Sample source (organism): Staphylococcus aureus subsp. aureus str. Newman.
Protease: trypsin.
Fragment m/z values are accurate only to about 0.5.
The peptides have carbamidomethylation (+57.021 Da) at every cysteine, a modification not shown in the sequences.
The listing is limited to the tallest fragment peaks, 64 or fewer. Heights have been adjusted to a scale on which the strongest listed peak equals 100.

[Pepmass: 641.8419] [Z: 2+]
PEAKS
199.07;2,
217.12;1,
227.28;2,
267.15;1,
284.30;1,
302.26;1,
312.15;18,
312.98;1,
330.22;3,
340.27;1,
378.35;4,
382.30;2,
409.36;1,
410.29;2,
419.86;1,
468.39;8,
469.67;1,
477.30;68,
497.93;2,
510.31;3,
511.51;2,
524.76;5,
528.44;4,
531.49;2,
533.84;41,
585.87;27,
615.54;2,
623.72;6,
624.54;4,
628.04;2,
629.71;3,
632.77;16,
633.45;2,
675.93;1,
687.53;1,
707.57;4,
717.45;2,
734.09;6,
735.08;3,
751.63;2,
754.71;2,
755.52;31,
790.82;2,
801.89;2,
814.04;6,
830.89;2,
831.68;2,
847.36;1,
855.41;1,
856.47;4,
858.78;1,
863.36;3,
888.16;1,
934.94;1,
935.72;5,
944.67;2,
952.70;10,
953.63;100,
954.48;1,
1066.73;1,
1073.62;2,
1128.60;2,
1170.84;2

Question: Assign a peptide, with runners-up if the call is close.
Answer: DTLPTPFENIK(+8.01), confident, 99%

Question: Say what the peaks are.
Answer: 755.52 -> y6, 378.35 -> y6 2+, 856.47 -> y7, 953.63 -> y8, 477.30 -> y8 2+, 533.84 -> y9 2+, 330.22 -> b3, 528.44 -> b5, 935.72 -> y8-H2O, 468.39 -> y8-H2O 2+, 199.07 -> b2-H2O, 312.15 -> b3-H2O, 510.31 -> b5-H2O, 632.77 -> parent-H2O 2+, 954.48 -> y8 isotope

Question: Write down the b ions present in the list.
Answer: b3 and b5.

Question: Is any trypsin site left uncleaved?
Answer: The peptide contains none.